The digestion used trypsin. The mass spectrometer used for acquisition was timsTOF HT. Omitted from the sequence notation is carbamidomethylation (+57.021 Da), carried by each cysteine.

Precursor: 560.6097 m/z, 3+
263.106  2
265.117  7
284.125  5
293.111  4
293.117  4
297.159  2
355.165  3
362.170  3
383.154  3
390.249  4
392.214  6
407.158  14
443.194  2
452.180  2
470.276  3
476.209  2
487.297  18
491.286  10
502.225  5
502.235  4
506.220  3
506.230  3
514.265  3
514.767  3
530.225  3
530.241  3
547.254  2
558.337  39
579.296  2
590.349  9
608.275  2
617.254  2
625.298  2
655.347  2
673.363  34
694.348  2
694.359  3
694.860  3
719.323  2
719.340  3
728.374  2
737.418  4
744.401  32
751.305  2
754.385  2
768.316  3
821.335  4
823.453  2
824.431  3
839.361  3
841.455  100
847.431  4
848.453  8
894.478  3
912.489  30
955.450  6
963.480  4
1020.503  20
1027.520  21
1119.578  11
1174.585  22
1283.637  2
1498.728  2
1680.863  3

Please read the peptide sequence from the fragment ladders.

For the precursor at m/z 560.6097 in charge state 3+, the neutral mass is 1678.807 Da.

y fragments, read from the C-terminus, starting with one water and one proton (19.018):
y? 390.249: +371.231 = a stretch of undetermined residues
y? 487.297: +97.048 = P
y? 558.337: +71.040 = A
y? 673.363: +115.026 = D
y? 744.401: +71.038 = A
y? 841.455: +97.054 = P
y? 912.489: +71.034 = A
y? 1027.520: +115.031 = perhaps D
y? 1174.585: +147.065 = F
Spacing between the final y ion and MH+: 505.23 = a stretch of undetermined residues

b series, N-terminal end first, starting from the mass of a proton (1.007):
b2 293.111: +292.104 = tentatively E + Y, order unknown
b3 407.158: +114.047 = N
b4 506.220: +99.062 = V
b6 768.316: +262.096 = tentatively D + F, or M + M, order unknown
b7 839.361: +71.045 = A

The steps fix [gap 292.104]NVF[gap 115.031]APADAP[gap 371.231], where a mass stands for residues that they leave open.

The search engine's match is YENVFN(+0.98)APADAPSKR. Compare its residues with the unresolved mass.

YE accounts for the 292.104 gap (calc. 292.106).
N(+0.98) accounts for the 115.031 gap (calc. 115.027).
SKR accounts for the 371.231 gap (calc. 371.228).
Calculated mass 1678.795 Da; observed 1678.807 Da.

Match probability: 0.99
What each peak is:
265.117 a2
284.125 int. N(+0.98)AP
293.111 b2
355.165 int. N(+0.98)APA
362.170 int. VFN(+0.98)
390.249 y3
407.158 b3
470.276 y4-NH3
487.297 y4
506.220 b4
514.265 y10++
514.767 y10++ M+1
558.337 y5
655.347 y6-H2O
673.363 y6
694.348 y13++
744.401 y7
751.305 b6-NH3
768.316 b6
821.335 b7-H2O
823.453 y8-H2O
824.431 y8-NH3
839.361 b7
841.455 y8
894.478 y9-H2O
912.489 y9
1027.520 y10
1174.585 y11
1498.728 y14-H2O